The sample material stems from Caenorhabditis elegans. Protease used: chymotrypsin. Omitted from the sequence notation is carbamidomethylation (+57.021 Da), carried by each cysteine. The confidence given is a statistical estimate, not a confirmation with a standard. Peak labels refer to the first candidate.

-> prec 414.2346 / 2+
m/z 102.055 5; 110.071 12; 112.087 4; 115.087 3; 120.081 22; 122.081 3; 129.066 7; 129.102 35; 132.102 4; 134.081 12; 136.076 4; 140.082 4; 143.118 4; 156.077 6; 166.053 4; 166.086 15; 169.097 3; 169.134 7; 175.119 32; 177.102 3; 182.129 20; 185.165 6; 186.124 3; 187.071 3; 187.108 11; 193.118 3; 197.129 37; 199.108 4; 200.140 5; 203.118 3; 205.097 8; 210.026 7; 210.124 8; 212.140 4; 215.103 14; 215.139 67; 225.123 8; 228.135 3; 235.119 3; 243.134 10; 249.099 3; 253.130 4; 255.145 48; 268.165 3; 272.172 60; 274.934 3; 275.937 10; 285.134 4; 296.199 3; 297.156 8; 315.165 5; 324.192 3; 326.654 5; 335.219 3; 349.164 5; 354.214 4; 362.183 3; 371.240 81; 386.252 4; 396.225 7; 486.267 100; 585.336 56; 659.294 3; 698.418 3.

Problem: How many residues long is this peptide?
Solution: Residues: 7.

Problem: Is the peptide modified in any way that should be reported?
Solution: No modification to report.

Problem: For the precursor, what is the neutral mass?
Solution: Applying (m/z − 1.00728) × 2 yields 826.455 Da.

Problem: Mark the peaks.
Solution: 175.12: y1 | 272.17: y2 | 371.24: y3 | 486.27: y4 | 585.34: y5 | 698.42: y6 | 243.13: b2 | 255.15: y2-NH3 | 354.21: y3-NH3 | 225.12: b2-H2O | 324.19: b3-H2O | 102.06: a1 | 215.14: a2 | 169.13: int VP-CO | 187.11: int VD-CO | 197.13: int VP | 215.10: int VD | 112.09: immonium R-NH3

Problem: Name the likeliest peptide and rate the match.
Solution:
#1 ELVDVPR | 99%

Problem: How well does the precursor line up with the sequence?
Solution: The m/z should be 414.2347 in theory, so the error is -0.3 ppm.

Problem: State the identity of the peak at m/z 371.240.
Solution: The peak at m/z 371.240 comes from y3, that is, the last 3 residues (VPR), charge 1+.